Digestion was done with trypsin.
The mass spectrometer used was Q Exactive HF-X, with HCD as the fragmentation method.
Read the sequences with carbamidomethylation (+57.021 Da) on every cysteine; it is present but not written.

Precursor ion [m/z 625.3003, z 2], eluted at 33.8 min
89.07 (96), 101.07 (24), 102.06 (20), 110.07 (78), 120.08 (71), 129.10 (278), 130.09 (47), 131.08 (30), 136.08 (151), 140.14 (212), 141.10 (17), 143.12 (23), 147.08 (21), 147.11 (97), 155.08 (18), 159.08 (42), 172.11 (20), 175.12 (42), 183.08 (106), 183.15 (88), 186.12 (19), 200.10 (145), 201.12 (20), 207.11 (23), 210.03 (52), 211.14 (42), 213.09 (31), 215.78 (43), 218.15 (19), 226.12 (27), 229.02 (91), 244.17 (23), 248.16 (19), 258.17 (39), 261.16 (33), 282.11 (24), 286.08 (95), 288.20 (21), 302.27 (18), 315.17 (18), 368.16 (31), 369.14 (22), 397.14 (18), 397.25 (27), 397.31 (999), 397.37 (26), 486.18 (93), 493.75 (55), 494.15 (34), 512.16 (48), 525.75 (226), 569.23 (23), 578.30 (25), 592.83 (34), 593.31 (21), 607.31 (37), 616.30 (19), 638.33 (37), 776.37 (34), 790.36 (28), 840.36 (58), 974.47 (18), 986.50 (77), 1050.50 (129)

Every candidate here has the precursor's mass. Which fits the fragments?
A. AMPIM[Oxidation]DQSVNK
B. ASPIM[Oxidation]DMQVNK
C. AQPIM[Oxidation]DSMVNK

C
Matches (b and y ions) = 2 for A, 3 for B and 7 for C.

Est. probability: 90%
Alternative assignments: AQPIMDSM[Oxidation]VNK [10%]
Peaks accounted for for the leading candidate: 129.10: y1-H2O | 525.75: y9 2+ | 200.10: b2 | 1050.50: y9 | 183.08: b2-NH3 | 147.11: y1 | 986.50: y9-CH4SO | 840.36: y7 | 493.75: y9-CH4SO 2+ | 130.09: y1-NH3 | 776.37: y7-CH4SO | 261.16: y2 | 578.30: y5 | 101.07: Imm-Q | 172.11: a2 | 616.30: prec-H2O 2+